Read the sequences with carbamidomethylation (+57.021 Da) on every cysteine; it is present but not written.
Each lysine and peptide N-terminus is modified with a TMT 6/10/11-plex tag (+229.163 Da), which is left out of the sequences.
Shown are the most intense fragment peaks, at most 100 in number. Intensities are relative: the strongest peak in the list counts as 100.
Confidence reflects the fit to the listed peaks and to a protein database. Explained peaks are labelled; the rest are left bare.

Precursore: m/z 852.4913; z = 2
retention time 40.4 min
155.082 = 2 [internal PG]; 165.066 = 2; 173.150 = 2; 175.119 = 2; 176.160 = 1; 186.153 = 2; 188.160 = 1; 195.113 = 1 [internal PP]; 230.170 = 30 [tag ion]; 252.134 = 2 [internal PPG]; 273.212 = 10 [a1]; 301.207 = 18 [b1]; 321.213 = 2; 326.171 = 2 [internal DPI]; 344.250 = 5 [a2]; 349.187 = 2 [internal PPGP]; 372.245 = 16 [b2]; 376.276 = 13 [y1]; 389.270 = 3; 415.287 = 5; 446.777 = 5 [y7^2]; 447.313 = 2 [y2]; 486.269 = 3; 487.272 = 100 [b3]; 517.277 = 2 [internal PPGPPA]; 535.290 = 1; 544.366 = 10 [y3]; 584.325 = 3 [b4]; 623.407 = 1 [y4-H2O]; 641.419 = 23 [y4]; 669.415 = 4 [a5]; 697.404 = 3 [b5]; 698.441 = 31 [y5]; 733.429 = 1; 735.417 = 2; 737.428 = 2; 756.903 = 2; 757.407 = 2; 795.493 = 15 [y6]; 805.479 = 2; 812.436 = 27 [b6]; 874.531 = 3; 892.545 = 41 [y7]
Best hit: AADPIDPPGPPAK (prob. 99%)
Molecular formula: C72[13C]8H128N16[15N]2O22
Calculated mass: 1702.9660 Da
Bonds covered: 12 of 12

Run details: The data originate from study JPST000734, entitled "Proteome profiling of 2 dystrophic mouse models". The sample was sourced from Mus musculus. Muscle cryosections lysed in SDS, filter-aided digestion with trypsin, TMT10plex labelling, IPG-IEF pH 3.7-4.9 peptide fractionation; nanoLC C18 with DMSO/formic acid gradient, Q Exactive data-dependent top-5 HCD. Sample details: strain: C57BL/6 background; material: tibialis anterior muscle; health: mixed: healthy and Duchenne muscular dystrophy models; time: 16 weeks of age; multiplexed genotypes: wild type, mdx, mdx52 (3 mice each); fraction: IEF fraction 28. Digestion of the proteins employed trypsin. Fragment spectra were generated by HCD and measured on Q Exactive.